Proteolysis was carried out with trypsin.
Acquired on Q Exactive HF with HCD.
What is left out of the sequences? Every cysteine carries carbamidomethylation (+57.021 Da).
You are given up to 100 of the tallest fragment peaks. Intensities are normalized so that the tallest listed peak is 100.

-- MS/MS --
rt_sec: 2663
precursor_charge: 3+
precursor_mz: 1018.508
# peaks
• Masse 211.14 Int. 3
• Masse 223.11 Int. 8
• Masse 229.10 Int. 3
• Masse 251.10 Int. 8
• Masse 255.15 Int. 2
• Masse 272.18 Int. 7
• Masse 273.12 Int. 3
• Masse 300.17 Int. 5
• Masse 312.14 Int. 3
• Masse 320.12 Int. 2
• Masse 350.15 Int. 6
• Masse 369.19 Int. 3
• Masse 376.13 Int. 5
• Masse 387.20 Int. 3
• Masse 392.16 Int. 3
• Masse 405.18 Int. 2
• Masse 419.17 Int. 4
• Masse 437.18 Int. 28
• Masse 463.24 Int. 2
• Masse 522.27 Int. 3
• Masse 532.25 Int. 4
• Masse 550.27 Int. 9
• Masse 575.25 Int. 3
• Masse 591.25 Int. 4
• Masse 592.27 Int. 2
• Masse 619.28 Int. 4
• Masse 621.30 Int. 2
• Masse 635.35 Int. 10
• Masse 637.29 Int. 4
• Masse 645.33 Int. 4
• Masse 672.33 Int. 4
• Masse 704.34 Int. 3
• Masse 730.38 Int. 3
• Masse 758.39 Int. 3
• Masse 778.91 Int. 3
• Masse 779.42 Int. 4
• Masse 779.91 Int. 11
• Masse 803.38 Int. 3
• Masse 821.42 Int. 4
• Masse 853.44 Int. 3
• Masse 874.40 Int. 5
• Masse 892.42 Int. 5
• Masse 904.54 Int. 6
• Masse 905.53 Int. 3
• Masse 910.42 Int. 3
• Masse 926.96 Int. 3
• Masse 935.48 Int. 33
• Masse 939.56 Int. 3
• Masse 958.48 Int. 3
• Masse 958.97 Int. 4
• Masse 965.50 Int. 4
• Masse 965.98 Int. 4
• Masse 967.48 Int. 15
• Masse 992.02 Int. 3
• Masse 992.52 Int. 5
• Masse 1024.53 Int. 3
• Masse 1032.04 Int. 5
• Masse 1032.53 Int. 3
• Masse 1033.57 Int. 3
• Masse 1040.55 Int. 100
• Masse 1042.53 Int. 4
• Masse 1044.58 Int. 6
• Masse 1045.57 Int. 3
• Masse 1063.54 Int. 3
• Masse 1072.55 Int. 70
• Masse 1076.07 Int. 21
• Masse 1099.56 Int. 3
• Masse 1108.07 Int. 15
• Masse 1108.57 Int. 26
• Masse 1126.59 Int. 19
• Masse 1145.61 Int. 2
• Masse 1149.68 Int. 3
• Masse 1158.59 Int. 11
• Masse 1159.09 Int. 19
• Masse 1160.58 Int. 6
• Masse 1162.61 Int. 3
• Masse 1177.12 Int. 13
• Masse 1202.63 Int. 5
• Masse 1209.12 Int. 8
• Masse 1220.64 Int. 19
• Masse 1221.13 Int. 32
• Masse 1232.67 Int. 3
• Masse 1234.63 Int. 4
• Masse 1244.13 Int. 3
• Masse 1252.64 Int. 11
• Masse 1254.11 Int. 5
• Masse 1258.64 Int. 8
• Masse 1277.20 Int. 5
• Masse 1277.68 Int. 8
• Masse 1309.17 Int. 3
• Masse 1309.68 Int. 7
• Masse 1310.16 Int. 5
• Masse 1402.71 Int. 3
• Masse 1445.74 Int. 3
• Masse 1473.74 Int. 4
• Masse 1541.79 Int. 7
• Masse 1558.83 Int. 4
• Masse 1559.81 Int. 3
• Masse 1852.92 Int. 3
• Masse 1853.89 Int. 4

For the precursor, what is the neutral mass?
The m/z less the proton mass (1.00728), all multiplied by 3, is 3052.502 Da.

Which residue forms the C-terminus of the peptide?
R, that is, arginine.

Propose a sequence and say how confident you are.
SYWLSTTAPLPMM[Oxidation]PVAEEEIRPYISR
Match probability: 85%
Competing matches: SYWLSTTAPLPM[Oxidation]MPVAEEEIRPYISR, probability 15%

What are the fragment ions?
223.11 (a2) | 251.10 (b2) | 369.19 (int. WLS-18) | 376.13 (int. PMM[Oxidation]) | 387.20 (int. WLS) | 419.17 (b3-18) | 437.18 (b3) | 463.24 (int. YWL) | 522.27 (a4) | 532.25 (b4-18) | 550.27 (b4) | 619.28 (b5-18) | 635.35 (y5) | 637.29 (b5) | 779.91 (y13(2+)) | 853.44 (y14(2+)) | 892.42 (b8-18) | 904.54 (y7) | 910.42 (b8) | 935.48 (y16-64(2+)) | 958.48 (y16-18(2+)) | 958.97 (y16-17(2+)) | 967.48 (y16(2+)) | 1033.57 (y8) | 1040.55 (y18-64(2+)) | 1063.54 (y18-18(2+)) | 1072.55 (y18(2+)) | 1076.07 (y19-64(2+)) | 1099.56 (y19-17(2+)) | 1108.07 (y19(2+)) | 1108.57 (y19(2+) M+1) | 1126.59 (y20-64(2+)) | 1145.61 (y9-17) | 1158.59 (y20(2+)) | 1159.09 (y20(2+) M+1) | 1162.61 (y9) | 1177.12 (y21-64(2+)) | 1209.12 (y21(2+)) | 1220.64 (y22-64(2+)) | 1221.13 (y22-64(2+) M+1) | 1244.13 (y22-17(2+)) | 1252.64 (y22(2+)) | 1258.64 (b22(2+)) | 1309.17 (y23(2+)) | 1309.68 (y23(2+) M+1) | 1541.79 (y13-17) | 1558.83 (y13)

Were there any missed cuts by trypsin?
No, none.

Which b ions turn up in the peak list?
b2, b3, b4, b5, b8 and b22.

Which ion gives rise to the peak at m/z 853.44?
m/z 853.44: y14(2+), the last 14 residues (MPVAEEEIRPYISR), charge 2+.

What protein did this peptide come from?
Collagen type IV alpha 2 chain (COL4A2, A0A8D0V5T4), residues 1717 to 1742 (not unique: other genes encoding it, 2).